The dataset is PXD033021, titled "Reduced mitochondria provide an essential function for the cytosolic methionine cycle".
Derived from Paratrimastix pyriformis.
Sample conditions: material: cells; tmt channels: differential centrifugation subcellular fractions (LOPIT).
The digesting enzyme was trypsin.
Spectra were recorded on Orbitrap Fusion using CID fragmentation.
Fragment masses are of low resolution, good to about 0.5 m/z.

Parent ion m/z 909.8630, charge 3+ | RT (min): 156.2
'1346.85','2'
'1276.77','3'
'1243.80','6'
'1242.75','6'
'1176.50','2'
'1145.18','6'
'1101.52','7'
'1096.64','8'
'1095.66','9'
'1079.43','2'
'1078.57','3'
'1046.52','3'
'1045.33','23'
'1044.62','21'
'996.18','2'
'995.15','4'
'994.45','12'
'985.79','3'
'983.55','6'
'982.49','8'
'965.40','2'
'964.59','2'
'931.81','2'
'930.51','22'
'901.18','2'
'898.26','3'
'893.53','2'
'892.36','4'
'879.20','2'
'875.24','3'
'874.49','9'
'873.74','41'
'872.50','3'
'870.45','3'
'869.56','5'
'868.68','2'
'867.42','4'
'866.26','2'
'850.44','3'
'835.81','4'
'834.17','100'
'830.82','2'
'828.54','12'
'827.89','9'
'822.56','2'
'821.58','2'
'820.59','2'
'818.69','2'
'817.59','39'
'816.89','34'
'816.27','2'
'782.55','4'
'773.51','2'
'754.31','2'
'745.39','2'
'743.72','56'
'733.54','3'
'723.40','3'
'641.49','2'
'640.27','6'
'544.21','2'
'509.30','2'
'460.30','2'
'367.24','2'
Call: IDPNSLTQLLFPQLVEADK[TMT6plex]K[TMT6plex], 99%
PTMs: a TMT 6/10/11-plex tag on K19 and a TMT 6/10/11-plex tag on K20
Calculated monoisotopic mass: 2726.5624 Da
Precursor mass error: +1.7 ppm
Matched intensity: 68%
Bonds covered: 10 of 19
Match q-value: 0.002
From protein: Pyruvate, phosphate dikinase (PPDK, A0SNX6)
Location: 362-381
Organism: Paratrimastix pyriformis
Observed mass: 2726.567 Da
Order taken from the database: I1-D2, P3-S5, P12-E16, A17-D18
Peak annotations: 460.30 = y4^2+, 640.27 = b6, 723.40 = b7-18, 733.54 = y2, 743.72 = y9^2+, 816.89 = y10^2+, 827.89 = y18-18^3+, 834.17 = y18^3+, 869.56 = b8, 870.45 = b8 isotope, 873.74 = y11^2+, 930.51 = y12^2+, 982.49 = b9, 983.55 = b9 isotope, 994.45 = y13^2+, 1044.62 = y14^2+, 1095.66 = b10, 1096.64 = b10 isotope, 1101.52 = y15^2+, 1242.75 = b11, 1243.80 = y7-17